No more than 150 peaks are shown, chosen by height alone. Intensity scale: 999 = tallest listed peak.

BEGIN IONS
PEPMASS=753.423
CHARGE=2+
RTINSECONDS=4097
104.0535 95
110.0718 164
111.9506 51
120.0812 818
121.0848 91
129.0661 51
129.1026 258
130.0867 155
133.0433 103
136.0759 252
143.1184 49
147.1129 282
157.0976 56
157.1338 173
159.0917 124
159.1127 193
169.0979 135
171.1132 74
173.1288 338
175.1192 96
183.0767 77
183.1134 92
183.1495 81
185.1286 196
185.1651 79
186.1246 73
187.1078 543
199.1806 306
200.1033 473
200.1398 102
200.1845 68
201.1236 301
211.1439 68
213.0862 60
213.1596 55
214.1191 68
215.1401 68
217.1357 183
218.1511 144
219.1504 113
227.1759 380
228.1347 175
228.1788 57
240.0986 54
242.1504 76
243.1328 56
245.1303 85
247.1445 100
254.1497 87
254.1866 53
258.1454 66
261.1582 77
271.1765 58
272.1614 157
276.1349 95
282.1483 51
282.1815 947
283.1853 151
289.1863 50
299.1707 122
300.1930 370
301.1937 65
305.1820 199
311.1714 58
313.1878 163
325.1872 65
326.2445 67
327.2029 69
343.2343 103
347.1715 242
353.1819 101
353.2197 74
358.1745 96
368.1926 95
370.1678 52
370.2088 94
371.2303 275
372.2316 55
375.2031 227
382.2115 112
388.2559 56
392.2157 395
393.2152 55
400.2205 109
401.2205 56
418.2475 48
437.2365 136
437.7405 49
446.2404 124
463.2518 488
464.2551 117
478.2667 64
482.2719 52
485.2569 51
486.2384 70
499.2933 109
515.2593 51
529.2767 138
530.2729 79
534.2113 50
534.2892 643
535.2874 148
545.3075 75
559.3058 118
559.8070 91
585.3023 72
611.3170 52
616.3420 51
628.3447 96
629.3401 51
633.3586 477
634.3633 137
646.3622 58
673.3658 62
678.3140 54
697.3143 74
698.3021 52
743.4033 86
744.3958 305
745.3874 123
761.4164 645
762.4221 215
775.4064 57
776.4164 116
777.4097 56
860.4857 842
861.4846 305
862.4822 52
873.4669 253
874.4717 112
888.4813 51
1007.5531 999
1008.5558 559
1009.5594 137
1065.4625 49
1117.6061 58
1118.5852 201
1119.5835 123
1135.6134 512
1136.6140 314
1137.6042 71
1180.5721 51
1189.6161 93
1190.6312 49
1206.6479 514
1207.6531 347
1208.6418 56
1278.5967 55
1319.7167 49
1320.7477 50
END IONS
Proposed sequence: VSIAQFVQVAASSAK, probability 99%
Modified residues: none
Chemical formula: C67H112N18O21
Bonds covered: 13 of 14
Neutral mass: 1504.831 Da
Order taken from the database: V1-S2
Labelled peaks: imm(F) at 120.0812 | imm(F) iso1 at 121.0848 | y1-H2O at 129.1026 | y1-NH3 at 130.0867 | internal-VA-CO at 143.1184 | y1 at 147.1129 | internal-IA-CO at 157.1338 | a2 at 159.1127 | b2-H2O at 169.0979 | internal-VA at 171.1132 | internal-IA at 185.1286 | b2 at 187.1078 | internal-AQ at 200.1033 | y2-H2O at 200.1398 | y2-NH3 at 201.1236 | y2 at 218.1511 | internal-FV-CO at 219.1504 | internal-VQ at 228.1347 | internal-VAA at 242.1504 | internal-FV at 247.1445 | internal-SIA-H2O at 254.1497 | internal-SIA at 272.1614 | internal-QF at 276.1349 | b3-H2O at 282.1815 | b3-H2O iso1 at 283.1853 | internal-QVA at 299.1707 | b3 at 300.1930 | b3 iso1 at 301.1937 | y3 at 305.1820 | internal-IAQ at 313.1878 | internal-VQV at 327.2029 | a4 at 343.2343 | internal-AQF at 347.1715 | b4-H2O at 353.2197 | internal-QVAA at 370.2088 | b4 at 371.2303 | b4 iso1 at 372.2316 | internal-QFV at 375.2031 | y4 at 392.2157 | y4 iso1 at 393.2152 | internal-SIAQ at 400.2205 | internal-SIAQ iso1 at 401.2205 | internal-AQFV at 446.2404 | y5 at 463.2518 | y5 iso1 at 464.2551 | b5 at 499.2933 | y6 at 534.2892 | y6 iso1 at 535.2874 | y11-H2O^2+ at 559.3058 | y11-H2O^2+ iso1 at 559.8070 | b6-H2O at 628.3447 | y7 at 633.3586 | y7 iso1 at 634.3633 | b6 at 646.3622 | y8-H2O at 743.4033 | y8-NH3 at 744.3958 | y8 at 761.4164 | y8 iso1 at 762.4221 | y9 at 860.4857 | y9 iso1 at 861.4846 | y9 iso2 at 862.4822 | y10 at 1007.5531 | y10 iso1 at 1008.5558 | y10 iso2 at 1009.5594 | y11-H2O at 1117.6061 | y11-NH3 at 1118.5852 | y11-NH3 iso1 at 1119.5835 | y11 at 1135.6134 | y11 iso1 at 1136.6140 | y12-NH3 at 1189.6161 | y12 at 1206.6479 | y12 iso1 at 1207.6531

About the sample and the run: The proteins had been digested by trypsin. Precursors were fragmented using HCD.